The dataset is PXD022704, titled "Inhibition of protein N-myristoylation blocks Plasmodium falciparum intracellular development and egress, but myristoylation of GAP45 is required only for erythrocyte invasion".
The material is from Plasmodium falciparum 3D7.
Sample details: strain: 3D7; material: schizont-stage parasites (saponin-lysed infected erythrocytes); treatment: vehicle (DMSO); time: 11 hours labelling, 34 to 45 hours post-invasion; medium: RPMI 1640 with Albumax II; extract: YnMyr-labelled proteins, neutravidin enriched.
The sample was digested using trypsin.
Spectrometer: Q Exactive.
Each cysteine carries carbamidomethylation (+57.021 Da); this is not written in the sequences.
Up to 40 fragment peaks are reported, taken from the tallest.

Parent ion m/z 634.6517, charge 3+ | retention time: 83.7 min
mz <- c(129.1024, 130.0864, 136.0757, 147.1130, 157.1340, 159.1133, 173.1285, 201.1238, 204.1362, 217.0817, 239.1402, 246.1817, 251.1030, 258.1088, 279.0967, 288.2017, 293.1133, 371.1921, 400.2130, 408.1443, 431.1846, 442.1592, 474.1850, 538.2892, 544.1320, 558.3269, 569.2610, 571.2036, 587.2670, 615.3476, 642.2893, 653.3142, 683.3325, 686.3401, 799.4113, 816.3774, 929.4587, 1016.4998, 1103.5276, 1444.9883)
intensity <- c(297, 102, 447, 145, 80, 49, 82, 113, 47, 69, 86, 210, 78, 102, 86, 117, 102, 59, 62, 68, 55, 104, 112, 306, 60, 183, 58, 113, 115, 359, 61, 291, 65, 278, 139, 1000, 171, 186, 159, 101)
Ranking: {"VSEQELLSSIYDYEVK": 0.99}
Modifications: none
Molecular formula: C85H132N18O31
Mass error: +1.4 ppm
Matched intensity: 76%
Cleavages seen: 9 of 15
Protein match: Glutathione peroxidase (PF3D7_1212000, Q8I5T2)
Residues: 35-50
Organism: Plasmodium falciparum
Stretches of unproven order: V1-L6, Y13-E14
Fragment annotation:
129.1024 y(1)-H2O+
130.0864 y(1)-NH3+
136.0757 immonium Y
147.1130 y(1)+
159.1133 a(2)+
173.1285 internal LS-CO
201.1238 internal LS
217.0817 internal SE
246.1817 y(2)+
251.1030 internal YD-CO
258.1088 internal EQ
279.0967 internal YD
293.1133 internal YE
371.1921 internal QEL
442.1592 internal YDY
474.1850 internal SEQE
538.2892 y(4)+
571.2036 internal YDYE
653.3142 y(5)+
686.3401 b(6)+
799.4113 b(7)+
816.3774 y(6)+
929.4587 y(7)+
1016.4998 y(8)+
1103.5276 y(9)+